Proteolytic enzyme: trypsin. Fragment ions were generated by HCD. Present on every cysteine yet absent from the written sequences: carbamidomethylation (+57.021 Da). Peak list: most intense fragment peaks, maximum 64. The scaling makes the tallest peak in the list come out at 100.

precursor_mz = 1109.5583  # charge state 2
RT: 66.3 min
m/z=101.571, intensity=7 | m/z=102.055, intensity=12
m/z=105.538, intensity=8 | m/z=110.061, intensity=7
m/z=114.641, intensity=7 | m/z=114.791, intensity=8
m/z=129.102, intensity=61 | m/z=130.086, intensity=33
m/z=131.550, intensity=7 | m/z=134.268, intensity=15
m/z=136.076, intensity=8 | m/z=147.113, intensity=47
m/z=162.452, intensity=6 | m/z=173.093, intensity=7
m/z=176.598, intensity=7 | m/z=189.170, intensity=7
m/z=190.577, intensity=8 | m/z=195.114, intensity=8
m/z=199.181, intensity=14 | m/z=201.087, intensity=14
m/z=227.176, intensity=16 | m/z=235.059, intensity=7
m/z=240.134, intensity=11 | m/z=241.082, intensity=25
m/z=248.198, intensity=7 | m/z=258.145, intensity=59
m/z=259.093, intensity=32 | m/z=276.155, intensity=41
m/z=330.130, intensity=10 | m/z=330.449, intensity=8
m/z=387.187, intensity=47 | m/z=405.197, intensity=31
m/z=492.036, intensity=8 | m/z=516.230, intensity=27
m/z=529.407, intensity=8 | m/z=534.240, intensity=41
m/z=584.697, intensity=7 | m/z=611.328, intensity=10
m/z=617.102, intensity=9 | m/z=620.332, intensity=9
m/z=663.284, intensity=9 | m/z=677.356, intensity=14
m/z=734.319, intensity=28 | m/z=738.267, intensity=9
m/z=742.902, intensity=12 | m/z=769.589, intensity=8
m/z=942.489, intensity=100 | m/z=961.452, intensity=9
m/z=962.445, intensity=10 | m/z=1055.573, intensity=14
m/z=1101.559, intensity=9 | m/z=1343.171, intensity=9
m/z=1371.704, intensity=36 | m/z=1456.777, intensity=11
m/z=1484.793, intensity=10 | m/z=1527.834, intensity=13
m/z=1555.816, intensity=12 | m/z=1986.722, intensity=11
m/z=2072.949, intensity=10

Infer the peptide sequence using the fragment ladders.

With a charge of 2+, the precursor at m/z 1109.5583 amounts to 2217.102 Da as a neutral molecule.

The y series goes from the C-terminus, and its starting value is water plus a proton (19.018):
y1 147.113: +128.095 = K
y2 276.155: +129.042 = E
y3 405.197: +129.042 = E
y4 534.240: +129.043 = E
y5 663.284: +129.044 = E
y6 734.319: +71.035 = A
y8 961.452: +227.133 = perhaps A + R, or L/I + N, or Q + V (order unknown)
From the end of the y ladder to the whole peptide (MH+): 1256.66 = residues not identified by this step

The b ions, taken from the N-terminus, build up from a proton (1.007):
b2 227.176: +226.169 = tentatively L/I + L/I
b? 942.489: +715.313 = residues not identified by this step
b? 1055.573: +113.084 = L/I
b? 1371.704: +316.131 = perhaps C(+57.02) + R (order unknown)
b? 1484.793: +113.089 = L/I

From b 1055.573, y 961.452 and the neutral mass: 202.09 = perhaps A + M, or T + T (order unknown)
From b 1371.704, y 961.452 and the neutral mass: 114.04 = N

These singly charged ions give only part of the sequence: {226.169}{715.313}L{202.09}NLAEEEEK. L = Leu or Ile.

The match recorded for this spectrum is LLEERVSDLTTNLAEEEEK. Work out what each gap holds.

LL weighs 226.168, for the gap of 226.169.
EERVSD weighs 715.314, for the gap of 715.313.
TT weighs 202.095, for the gap of 202.09.
The peptide's calculated mass is 2217.101 Da.

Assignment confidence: secure
Explained peaks: 102.06 imm(E), 129.10 y1-H2O, 130.09 y1-NH3, 147.11 y1, 173.09 internal-AE-CO, 199.18 a2, 201.09 internal-AE, 227.18 b2, 241.08 internal-EE-H2O, 258.15 y2-H2O, 259.09 internal-EE, 276.16 y2, 330.13 internal-AEE, 387.19 y3-H2O, 405.20 y3, 516.23 y4-H2O, 534.24 y4, 620.33 b11-H2O²⁺, 663.28 y5, 677.36 b12-H2O²⁺, 734.32 y6, 742.90 b13²⁺, 942.49 b8, 961.45 y8, 1055.57 b9, 1371.70 b12, 1484.79 b13